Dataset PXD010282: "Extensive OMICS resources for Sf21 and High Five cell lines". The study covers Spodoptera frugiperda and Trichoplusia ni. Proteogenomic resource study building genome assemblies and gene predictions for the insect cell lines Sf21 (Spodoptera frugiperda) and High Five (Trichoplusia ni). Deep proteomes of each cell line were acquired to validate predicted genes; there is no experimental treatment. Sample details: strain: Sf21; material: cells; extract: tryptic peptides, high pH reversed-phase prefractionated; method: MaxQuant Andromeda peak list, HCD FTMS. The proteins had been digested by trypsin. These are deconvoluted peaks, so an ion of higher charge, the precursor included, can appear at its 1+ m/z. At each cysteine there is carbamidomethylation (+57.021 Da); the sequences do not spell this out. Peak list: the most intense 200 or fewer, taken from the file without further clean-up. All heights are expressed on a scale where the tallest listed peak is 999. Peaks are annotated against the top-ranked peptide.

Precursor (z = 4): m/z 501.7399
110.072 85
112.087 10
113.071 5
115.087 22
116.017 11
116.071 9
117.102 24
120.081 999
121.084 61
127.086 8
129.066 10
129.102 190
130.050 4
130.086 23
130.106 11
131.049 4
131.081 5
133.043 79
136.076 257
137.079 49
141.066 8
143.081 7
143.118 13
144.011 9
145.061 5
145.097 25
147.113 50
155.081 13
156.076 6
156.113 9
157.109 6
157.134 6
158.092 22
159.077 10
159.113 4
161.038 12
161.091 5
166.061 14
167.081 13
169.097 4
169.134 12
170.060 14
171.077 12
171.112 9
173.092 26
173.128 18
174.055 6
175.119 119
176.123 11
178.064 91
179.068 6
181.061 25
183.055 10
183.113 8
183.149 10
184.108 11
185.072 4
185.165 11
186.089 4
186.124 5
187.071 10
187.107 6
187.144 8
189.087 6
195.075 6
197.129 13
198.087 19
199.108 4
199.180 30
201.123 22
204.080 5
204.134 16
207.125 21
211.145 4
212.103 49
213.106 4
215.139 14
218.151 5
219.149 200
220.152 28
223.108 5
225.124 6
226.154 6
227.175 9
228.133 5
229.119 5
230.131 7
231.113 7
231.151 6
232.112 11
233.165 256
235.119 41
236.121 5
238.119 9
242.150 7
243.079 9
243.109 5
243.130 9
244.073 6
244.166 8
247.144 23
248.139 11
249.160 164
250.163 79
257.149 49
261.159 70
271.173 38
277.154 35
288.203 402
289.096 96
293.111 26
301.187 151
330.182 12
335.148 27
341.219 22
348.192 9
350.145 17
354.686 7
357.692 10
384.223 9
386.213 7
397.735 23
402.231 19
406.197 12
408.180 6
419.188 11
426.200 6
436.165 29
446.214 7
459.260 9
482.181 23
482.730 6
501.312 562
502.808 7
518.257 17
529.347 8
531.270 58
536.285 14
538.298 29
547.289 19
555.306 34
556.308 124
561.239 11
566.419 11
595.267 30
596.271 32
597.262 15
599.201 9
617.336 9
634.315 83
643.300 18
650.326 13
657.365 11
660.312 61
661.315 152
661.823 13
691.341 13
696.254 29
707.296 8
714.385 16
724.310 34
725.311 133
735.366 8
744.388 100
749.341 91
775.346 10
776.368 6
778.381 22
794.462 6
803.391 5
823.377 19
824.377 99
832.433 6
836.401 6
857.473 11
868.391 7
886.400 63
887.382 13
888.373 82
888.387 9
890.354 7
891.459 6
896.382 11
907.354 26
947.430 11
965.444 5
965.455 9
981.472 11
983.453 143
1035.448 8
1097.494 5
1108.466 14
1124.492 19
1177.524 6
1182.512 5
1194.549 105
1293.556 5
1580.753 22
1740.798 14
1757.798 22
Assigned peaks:
110.07  immonium H
112.09  immonium R-NH3
120.08  immonium F
121.08  immonium F iso1
133.04  immonium C(cam)
145.06  internal SG
157.11  y1-H2O
158.09  y1-NH3
175.12  y1
176.12  y1 iso1
184.11  internal PN-CO
201.12  internal DL-CO
207.13  internal PH-CO
212.10  internal PN
213.11  internal PN iso1
219.15  a2
220.15  a2 iso1
226.15  internal KP
229.12  internal DL
235.12  internal PH
236.12  internal PH iso1
247.14  b2
271.17  y2-NH3
288.20  y2
289.10  internal CQ
350.15  internal PHD
436.17  internal CQF
446.21  internal PNPH
547.29  y5
561.24  internal PNPHD
634.32  y6
735.37  y13++
749.34  y7
868.39  y8-H2O
886.40  y8
965.44  y9-H2O
983.45  y9
1097.49  y10
1177.52  y11-NH3
1194.55  y11
1580.75  y14-NH3
1757.80  y15
Peptide call: FVCQFKPNPHDSGSDLR
Probability correct: 99%
Modified residues: only the fixed ones; Molecular formula: C87H130N26O27S; Bonds covered: 11 of 16; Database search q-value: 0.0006; Residues the ladder does not order: F1-V2, C3-Q4, F5-K6, G13-D15